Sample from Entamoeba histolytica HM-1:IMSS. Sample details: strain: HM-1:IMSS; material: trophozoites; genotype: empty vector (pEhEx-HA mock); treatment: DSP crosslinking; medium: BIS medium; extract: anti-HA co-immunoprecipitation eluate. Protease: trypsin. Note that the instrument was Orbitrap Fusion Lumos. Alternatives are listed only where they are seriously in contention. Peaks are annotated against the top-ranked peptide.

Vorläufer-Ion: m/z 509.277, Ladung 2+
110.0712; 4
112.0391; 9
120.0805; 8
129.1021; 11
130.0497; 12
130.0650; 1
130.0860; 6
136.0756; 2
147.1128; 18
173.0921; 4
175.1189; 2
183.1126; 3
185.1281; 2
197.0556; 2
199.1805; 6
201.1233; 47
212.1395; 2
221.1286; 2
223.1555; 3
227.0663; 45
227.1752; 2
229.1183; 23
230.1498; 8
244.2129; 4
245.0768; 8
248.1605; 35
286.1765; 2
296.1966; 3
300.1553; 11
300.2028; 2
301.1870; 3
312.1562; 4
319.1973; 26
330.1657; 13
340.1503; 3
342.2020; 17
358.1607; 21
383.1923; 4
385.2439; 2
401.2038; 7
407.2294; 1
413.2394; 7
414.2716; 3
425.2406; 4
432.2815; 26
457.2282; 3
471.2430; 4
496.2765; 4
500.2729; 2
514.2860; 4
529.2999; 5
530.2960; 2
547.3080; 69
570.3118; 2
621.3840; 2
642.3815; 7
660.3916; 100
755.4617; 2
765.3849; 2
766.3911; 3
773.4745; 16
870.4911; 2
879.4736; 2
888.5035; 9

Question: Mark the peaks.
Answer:
mz,ion
147.11,y(1)
248.16,y(2)
319.20,y(3)
432.28,y(4)
547.31,y(5)
660.39,y(6)
773.47,y(7)
888.50,y(8)
130.05,b(1)
245.08,b(2)
358.16,b(3)
471.24,b(4)
129.10,y(1)-H2O
130.09,y(1)-NH3
230.15,y(2)-H2O
301.19,y(3)-H2O
414.27,y(4)-H2O
529.30,y(5)-H2O
642.38,y(6)-H2O
755.46,y(7)-H2O
870.49,y(8)-H2O
227.07,b(2)-H2O
340.15,b(3)-H2O
330.17,a(3)
500.27,prec-H2O²⁺
173.09,int. AT
185.13,int. LA
199.18,int. LI-CO
201.12,int. DL-CO
227.18,int. LI
229.12,int. DL
286.18,int. LAT
300.16,int. DLA
342.20,int. DLI
401.20,int. DLAT
413.24,int. IDLA
457.23,int. DLID

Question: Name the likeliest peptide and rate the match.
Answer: {"[Acetyl]-SDLIDLATK": "firm"}

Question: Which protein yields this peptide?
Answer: Nucleosome assembly protein, putative (EHI_139460, C4M6X1), residues 2 to 10.

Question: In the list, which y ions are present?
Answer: y1, y2, y3, y4, y5, y6, y7 and y8.

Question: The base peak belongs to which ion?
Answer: Identity of m/z 660.3916: y(6) - the last 6 residues (IDLATK), charge 1+.

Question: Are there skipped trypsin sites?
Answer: No site was missed.